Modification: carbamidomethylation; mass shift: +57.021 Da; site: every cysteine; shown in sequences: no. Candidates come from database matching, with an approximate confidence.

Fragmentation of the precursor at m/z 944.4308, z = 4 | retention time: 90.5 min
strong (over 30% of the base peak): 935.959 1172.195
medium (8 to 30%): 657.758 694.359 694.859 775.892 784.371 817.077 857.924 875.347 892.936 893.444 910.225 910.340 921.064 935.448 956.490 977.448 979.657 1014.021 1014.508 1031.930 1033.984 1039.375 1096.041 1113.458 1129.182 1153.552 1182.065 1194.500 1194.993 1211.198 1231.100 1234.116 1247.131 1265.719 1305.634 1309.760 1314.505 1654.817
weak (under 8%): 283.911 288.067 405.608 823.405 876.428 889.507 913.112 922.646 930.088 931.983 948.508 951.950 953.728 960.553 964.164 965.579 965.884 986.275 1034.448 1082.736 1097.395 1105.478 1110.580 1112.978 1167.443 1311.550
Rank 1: RHPYFYAPELLYYAN[Deamidated]KYNGVFQECCQAEDK - 45%; alternatively RHPYFYAPELLYYANKYN[Deamidated]GVFQECCQAEDK - 35%; alternatively another sequence or form - 20%
Precursor neutral mass: 3773.694 Da
Fragment matches (top candidate):
657.758  y10++
694.359  b11++
694.859  b11++ M+1
775.892  b12++
892.936  b14++
893.444  b14++ M+1
910.340  y7
935.448  b7
1014.508  b16++
1039.375  y8
1096.041  b17++
1112.978  y18++
1167.443  y9
1194.500  y19++
1194.993  y19++ M+1
1231.100  b20++
1314.505  y10

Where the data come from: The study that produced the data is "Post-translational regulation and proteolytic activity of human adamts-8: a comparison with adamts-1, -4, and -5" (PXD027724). Species sampled: Homo sapiens. In vitro digests were reduced, alkylated and trypsin-digested in urea, then desalted on C18 Sep-Pak. Analysed by nano-LC C18 90-min gradient on an Orbitrap Fusion Lumos with data-dependent CID ion-trap MS/MS, label-free. Conditions of this sample: material: recombinant osteopontin in vitro digest; treatment: ADAMTS8 digestion. Protease for the digest: trypsin. Mass spectrometer: Orbitrap Fusion Lumos. Fragmentation method: CID.